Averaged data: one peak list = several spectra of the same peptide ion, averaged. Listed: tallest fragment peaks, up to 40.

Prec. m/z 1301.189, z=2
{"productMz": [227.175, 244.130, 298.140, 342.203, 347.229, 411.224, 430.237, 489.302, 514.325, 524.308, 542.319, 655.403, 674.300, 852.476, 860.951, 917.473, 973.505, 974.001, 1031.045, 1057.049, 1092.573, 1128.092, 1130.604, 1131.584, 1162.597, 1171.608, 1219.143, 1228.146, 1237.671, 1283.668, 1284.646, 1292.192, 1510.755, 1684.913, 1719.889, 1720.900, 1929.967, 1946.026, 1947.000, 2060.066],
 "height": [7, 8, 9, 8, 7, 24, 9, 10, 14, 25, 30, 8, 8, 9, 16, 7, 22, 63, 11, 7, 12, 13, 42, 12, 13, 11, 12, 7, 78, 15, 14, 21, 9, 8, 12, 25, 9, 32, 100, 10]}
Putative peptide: LIDSIIPEPLGGAHRN[Deamidated]PEAMAASLK
How sure: almost certain, 99%
Formula: C114H189N31O36S | Calculated mass: 2600.3632 Da | Share of listed intensity explained: 70% | Bonds covered: 12 of 24 | Protein's organism: Escherichia coli
Annotation: 1947.000 y19; 974.001 y19^2; 1130.604 y22^2; 542.319 b5; 524.308 b5-H2O; 1720.900 y17; 411.224 b4-H2O; 1292.192 prec-H2O^2; 860.951 y17^2; 514.325 a5; 1128.092 b22^2; 1162.597 b23-H2O^2; 1092.573 b21^2; 1219.143 b24-H2O^2; 1171.608 b23^2; 2060.066 y20; 489.302 y5; 1929.967 y19-NH3; 298.140 int. PEA; 1510.755 y15; 342.203 b3; 1684.913 b16; 655.403 b6; 917.473 y9; 347.229 y3; 227.175 b2; 1228.146 b24^2; 1057.049 b20^2

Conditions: The sample material stems from Escherichia coli. Fragmentation used: HCD.